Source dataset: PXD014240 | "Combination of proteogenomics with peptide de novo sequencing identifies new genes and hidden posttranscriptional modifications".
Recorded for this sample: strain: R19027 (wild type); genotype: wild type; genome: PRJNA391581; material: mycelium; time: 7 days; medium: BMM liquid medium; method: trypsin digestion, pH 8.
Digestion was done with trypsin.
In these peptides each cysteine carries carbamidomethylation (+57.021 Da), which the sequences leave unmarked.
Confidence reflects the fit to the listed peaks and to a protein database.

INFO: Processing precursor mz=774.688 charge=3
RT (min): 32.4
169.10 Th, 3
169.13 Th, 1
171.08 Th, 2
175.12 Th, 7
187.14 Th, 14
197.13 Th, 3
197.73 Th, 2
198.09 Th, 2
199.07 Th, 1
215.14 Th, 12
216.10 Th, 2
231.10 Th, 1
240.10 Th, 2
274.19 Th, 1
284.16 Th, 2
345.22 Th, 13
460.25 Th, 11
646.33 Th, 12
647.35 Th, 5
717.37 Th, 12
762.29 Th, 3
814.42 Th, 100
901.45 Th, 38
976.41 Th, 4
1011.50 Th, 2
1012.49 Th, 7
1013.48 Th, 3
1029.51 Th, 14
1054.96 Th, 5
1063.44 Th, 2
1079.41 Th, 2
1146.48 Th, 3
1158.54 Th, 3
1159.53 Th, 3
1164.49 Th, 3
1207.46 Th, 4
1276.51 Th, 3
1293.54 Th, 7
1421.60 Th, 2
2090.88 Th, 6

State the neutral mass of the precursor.
2321.042 Da, where the mass equals 3 times (m/z − 1.00728).

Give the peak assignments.
175.12 -> y1; 274.19 -> y2; 345.22 -> y3; 460.25 -> y4; 646.33 -> y5; 717.37 -> y6; 814.42 -> y7; 901.45 -> y8; 1029.51 -> y9; 215.14 -> b2; 976.41 -> b9; 1164.49 -> b11; 1293.54 -> b12; 1421.60 -> b13; 1011.50 -> y9-H2O; 2090.88 -> y19-NH3; 197.13 -> b2-H2O; 284.16 -> b3-H2O; 1146.48 -> b11-H2O; 1276.51 -> b12-NH3; 187.14 -> a2; 169.10 -> internal PA; 198.09 -> internal QS-H2O; 216.10 -> internal QS; 231.10 -> internal TE

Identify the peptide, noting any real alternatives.
  LTSDSNKDDSTEQSPAWDAVR (99%)

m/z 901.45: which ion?
m/z 901.45 is assigned as y8, that is, the last 8 residues (SPAWDAVR), charge 1+.

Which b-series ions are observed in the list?
b2, b9, b11, b12 and b13.